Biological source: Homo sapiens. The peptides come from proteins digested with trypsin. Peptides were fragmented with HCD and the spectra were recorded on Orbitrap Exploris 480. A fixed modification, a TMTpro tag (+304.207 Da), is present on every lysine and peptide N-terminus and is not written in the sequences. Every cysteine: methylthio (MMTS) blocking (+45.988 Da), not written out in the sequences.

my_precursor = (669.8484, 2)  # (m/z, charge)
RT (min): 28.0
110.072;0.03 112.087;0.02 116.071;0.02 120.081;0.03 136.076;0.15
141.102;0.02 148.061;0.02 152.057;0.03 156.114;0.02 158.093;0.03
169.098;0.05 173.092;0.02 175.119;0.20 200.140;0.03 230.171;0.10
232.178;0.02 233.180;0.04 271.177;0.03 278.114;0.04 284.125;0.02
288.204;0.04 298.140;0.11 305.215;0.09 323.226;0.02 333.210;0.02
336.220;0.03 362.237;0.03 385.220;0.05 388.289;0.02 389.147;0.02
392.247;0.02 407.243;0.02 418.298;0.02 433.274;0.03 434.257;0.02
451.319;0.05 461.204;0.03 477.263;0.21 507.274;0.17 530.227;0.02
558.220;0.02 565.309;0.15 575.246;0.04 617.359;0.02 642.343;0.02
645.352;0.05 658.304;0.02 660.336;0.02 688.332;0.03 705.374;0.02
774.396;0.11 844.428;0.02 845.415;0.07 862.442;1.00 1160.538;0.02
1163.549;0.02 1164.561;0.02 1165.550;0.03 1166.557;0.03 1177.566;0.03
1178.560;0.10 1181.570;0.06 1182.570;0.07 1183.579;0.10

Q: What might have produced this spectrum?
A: GDPAEYNLR [0.99]

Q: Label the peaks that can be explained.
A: 112.087 imm(R-NH3), 136.076 imm(Y), 141.102 internal-PA-CO, 158.093 y1-NH3, 169.098 internal-PA, 175.119 y1, 271.177 y2-NH3, 278.114 internal-YN, 284.125 internal-DPA, 288.204 y2, 298.140 internal-PAE, 305.215 intact tag, 362.237 b1, 385.220 y3-NH3, 461.204 internal-PAEY, 477.263 b2, 565.309 y4, 575.246 internal-PAEYN, 617.359 a4, 645.352 b4, 688.332 internal-PAEYNL, 774.396 b5, 844.428 y7-H2O, 845.415 y7-NH3, 862.442 y7

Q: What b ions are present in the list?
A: b1, b2, b4 and b5.

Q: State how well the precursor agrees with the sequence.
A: The calculated value is m/z 669.8523, and the resulting error is -5.8 ppm.

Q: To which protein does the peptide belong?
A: Prelamin-A/C (LMNA, P02545), residues 574 to 582.

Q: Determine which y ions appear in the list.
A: y1, y2, y4 and y7.